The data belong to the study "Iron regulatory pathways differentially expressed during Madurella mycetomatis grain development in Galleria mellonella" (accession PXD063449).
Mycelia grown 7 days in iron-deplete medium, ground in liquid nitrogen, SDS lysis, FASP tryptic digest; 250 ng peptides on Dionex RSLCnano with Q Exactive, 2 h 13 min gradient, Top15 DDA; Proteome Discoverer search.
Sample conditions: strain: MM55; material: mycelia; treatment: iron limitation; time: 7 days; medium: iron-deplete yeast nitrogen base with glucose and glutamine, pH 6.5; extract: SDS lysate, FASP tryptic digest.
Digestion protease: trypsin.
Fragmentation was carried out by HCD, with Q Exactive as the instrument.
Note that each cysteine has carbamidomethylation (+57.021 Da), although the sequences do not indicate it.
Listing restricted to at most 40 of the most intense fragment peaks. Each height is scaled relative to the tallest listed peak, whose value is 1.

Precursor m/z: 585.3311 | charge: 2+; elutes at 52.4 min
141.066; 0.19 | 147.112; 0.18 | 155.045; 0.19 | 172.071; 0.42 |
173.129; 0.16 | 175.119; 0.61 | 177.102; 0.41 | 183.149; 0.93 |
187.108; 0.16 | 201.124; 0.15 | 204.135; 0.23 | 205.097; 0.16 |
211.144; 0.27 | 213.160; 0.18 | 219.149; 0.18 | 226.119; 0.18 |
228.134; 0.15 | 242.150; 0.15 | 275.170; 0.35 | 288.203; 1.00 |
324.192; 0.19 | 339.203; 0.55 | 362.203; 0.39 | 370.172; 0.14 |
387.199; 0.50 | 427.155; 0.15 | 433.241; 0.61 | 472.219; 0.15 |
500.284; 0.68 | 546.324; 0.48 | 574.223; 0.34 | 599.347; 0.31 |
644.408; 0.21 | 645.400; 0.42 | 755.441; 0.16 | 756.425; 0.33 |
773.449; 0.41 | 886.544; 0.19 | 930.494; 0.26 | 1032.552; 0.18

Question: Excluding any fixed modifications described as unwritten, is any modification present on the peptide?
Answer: Negative.

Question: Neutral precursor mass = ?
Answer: The value is 1168.648 Da, the product of (m/z − 1.00728) and 2.

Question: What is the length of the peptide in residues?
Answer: It has 12 residues.

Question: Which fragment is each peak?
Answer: y5+ 433.241, PLQ internal 339.203, y6+ 546.324, y7+ 645.400, y8+ 773.449, y4+ 362.203, y3+ 275.170, y8-NH3+ 756.425, y2+ 204.135, y9+ 886.544, y1+ 147.112, y2-NH3+ 187.108, y8-H2O+ 755.441

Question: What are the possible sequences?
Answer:
1) ADPLQVIASAGK (99%)

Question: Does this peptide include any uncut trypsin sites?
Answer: It has none.

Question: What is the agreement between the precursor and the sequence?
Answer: The m/z calculates to 585.3299, so the error is +2.1 ppm.

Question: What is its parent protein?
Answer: Dolichyl-diphosphooligosaccharide--protein glycosyltransferase subunit STT3 (MMYC01_200533, A0A175WJ91), residues 3 to 14.

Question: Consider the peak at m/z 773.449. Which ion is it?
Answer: The peak at m/z 773.449 belongs to y8+, i.e. the last 8 residues (QVIASAGK), charge 1+.